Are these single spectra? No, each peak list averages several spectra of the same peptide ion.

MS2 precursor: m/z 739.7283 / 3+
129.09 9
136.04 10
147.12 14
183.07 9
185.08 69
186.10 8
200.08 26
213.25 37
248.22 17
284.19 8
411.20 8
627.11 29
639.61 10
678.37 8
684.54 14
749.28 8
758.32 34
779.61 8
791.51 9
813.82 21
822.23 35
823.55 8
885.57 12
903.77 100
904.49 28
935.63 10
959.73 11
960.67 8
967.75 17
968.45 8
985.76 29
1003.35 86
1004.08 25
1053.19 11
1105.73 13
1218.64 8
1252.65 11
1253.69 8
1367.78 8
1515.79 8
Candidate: LVAQYQFDFGLRPSIAYTK (99%)
Mods: none
Calculated monoisotopic mass: 2216.1630 Da
Bonds covered: 13 of 18
Source protein: Outer membrane porin F (ompF, P02931)
Location: 281-299
Residues the ladder does not order: L1-V2, G10-L11, P13-A16
Fragment assignments: 147.12 y1 +K, 248.22 y2 +T, 411.20 y3 +Y, 779.61 y7, 935.63 y8 +R, 1105.73 y10 +GL, 1252.65 y11 +F, 627.11 y11^2+, 1367.78 y12 +D, 684.54 y12^2+, 758.32 y13^2+ +F, 822.23 y14^2+ +Q, 903.77 y15^2+ +Y, 967.75 y16^2+ +Q, 1003.35 y17^2+ +A, 213.25 b2 +LV, 284.19 b3 +A, 985.76 b17^2+, 129.09 y1-H2O, 185.08 a2, 136.04 immonium Y, 1253.69 y11 13C

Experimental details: The material is from Escherichia coli. How were the ions fragmented? By HCD. The fragment scans are low resolution (about ±0.5 m/z).